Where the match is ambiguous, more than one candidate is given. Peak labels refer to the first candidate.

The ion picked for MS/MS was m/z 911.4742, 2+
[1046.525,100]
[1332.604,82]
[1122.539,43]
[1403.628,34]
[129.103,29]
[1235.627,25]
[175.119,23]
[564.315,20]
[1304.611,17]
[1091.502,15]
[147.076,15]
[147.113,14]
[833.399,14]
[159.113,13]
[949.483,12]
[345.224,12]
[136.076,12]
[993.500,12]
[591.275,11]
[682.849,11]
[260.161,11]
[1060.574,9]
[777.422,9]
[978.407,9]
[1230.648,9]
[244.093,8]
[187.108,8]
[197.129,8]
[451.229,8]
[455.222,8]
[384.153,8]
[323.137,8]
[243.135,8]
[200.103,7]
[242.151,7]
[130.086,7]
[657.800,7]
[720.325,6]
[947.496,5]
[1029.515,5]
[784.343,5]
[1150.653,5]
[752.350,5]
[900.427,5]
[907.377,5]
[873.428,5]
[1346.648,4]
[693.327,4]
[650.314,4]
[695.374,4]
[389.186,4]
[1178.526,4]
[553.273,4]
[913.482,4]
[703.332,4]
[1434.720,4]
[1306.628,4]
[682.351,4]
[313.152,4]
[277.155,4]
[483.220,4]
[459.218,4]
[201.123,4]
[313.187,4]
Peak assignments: y1 = 147.08, y2 = 260.16, b8 = 993.50, b9 = 1122.54, b10 = 1235.63, b11++ = 682.35, b12 = 1434.72, y2-H2O = 242.15, y2-NH3 = 243.14, b11-NH3 = 1346.65
Ranking:
* KLHDEEIQELQAQIQ [almost certain, 99%]
Modifications: none | Elemental formula: C78H128N22O28 | Calculated monoisotopic mass: 1820.9268 Da | Precursor error: +3.8 ppm | Neutral mass: 1820.934 Da | Termini: one end was not made by the enzyme

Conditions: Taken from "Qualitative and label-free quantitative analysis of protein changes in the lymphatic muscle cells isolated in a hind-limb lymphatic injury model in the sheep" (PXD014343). The sample analysed here came from Ovis aries. Conditions of this sample: material: primary lymphatic muscle cells (cultured); medium: DMEM high glucose with 10% fetal bovine serum; pooling: cells pooled from three sheep by leg of origin. Proteins were proteolysed with trypsin. Data were collected on Q Exactive.